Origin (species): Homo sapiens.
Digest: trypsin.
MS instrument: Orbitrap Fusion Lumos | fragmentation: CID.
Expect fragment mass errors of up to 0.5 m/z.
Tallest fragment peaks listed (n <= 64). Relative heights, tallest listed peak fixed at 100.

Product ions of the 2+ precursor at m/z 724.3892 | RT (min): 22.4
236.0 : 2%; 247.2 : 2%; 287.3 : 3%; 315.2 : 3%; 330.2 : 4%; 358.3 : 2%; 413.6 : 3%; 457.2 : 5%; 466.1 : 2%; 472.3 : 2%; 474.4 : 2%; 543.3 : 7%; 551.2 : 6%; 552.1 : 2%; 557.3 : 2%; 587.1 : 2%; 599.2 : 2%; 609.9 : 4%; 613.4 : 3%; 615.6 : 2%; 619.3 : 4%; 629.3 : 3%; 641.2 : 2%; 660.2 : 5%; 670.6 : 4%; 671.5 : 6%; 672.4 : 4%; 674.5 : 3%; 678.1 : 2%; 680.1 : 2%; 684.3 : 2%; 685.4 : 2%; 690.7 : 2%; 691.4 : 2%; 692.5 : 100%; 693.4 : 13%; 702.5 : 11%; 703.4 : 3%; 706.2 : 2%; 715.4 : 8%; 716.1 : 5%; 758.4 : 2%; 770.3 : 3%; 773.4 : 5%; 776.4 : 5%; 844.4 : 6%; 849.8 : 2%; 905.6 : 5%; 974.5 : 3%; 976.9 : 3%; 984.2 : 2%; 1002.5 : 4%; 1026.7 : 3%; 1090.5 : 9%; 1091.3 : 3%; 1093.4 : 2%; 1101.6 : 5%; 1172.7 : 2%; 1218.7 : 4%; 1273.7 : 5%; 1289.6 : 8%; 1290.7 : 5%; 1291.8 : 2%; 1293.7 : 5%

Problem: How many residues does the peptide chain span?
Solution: 12 residues long.

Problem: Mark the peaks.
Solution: 776.4 -> y8, 905.6 -> y9 +E, 1090.5 -> y11 +NA, 358.3 -> b1 +(tmt)-Q, 472.3 -> b2 +N, 543.3 -> b3 +A, 773.4 -> b5 +ET, 844.4 -> b6 +A, 1002.5 -> b8 +SA, 1101.6 -> b9 +V, 1172.7 -> b10 +A, 1273.7 -> b11 +T, 758.4 -> y8-H2O, 974.5 -> a8, 715.4 -> precursor-H2O++, 1091.3 -> y11 iso1

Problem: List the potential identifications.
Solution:
1. (tmt)-QNAETASAVATR [99%]

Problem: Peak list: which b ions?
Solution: b1, b2, b3, b5, b6, b8, b9, b10 and b11.

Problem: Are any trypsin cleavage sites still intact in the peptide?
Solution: No missed cleavages.

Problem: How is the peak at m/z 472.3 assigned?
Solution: m/z 472.3 is assigned as b2, that is, the first 2 residues (QN), charge 1+.